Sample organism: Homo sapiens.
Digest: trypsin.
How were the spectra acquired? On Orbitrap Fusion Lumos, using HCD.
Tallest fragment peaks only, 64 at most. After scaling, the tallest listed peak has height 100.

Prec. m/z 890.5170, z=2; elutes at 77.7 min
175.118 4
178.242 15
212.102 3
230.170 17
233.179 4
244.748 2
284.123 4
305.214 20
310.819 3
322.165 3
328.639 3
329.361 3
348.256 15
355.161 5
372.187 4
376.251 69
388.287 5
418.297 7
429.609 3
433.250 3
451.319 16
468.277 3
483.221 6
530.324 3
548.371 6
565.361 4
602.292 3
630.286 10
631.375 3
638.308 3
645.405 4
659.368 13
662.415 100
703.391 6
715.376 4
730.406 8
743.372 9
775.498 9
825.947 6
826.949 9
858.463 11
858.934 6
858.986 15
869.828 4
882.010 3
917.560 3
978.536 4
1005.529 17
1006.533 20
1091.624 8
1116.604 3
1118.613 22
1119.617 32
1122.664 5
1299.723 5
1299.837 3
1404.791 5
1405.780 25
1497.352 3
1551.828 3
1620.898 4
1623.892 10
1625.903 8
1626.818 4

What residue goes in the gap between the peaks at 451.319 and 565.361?
The interval measures 114.042 and matches asparagine (N), residue mass 114.043.

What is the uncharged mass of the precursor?
Subtract 1.00728 from the m/z and multiply the result by 2: 1779.019 Da.

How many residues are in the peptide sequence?
Length: 11 residues.

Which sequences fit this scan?
[TMTpro]-APGEAQFIPNK[TMTpro]
Estimated confidence: 99%

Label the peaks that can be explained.
internal PN at 212.102, internal PGE at 284.123, cleaved tag at 305.214, a1 at 348.256, internal PGEA at 355.161, b1 at 376.251, y1 at 451.319, internal PGEAQ at 483.221, b3 at 530.324, y2 at 565.361, internal PGEAQF at 630.286, a4 at 631.375, b4 at 659.368, y3 at 662.415, b5 at 730.406, y4 at 775.498, b6 at 858.463, b7 at 1005.529, b7 isotope at 1006.533, b8 at 1118.613, y10 at 1404.791